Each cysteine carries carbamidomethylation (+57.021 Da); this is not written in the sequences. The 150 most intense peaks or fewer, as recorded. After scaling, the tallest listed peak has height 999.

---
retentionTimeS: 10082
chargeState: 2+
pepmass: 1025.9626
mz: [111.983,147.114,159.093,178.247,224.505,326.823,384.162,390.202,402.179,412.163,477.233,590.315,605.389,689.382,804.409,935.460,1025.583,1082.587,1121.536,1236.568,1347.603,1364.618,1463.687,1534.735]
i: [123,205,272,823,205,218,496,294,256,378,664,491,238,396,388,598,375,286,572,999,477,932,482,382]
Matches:
- EGGWSAVQDWMDVLSGGEK: 99%
Precursor error: +0.2 ppm
Explained intensity: 74%
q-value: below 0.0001
Order not fixed by the main ion series: E1-S5, G16-E18
What each peak is: y1 = 147.114; immonium W = 159.093; y4 = 390.202; internal-GWSA = 402.179; b4-H2O = 412.163; y5 = 477.233; y6 = 590.315; y7 = 689.382; y8 = 804.409; y9 = 935.460; y10 = 1121.536; y11 = 1236.568; y12-NH3 = 1347.603; y12 = 1364.618; y13 = 1463.687; y14 = 1534.735

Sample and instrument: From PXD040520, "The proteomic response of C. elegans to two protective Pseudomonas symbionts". The analysed material came from Caenorhabditis elegans. Experimental condition: material: whole body; genotype: wild type; treatment: Pseudomonas lurida MYb11; time: 12 h post L4 (young adult); medium: peptone-free medium plates. enzyme=trypsin. Spectra were recorded on Orbitrap Fusion Lumos using HCD fragmentation.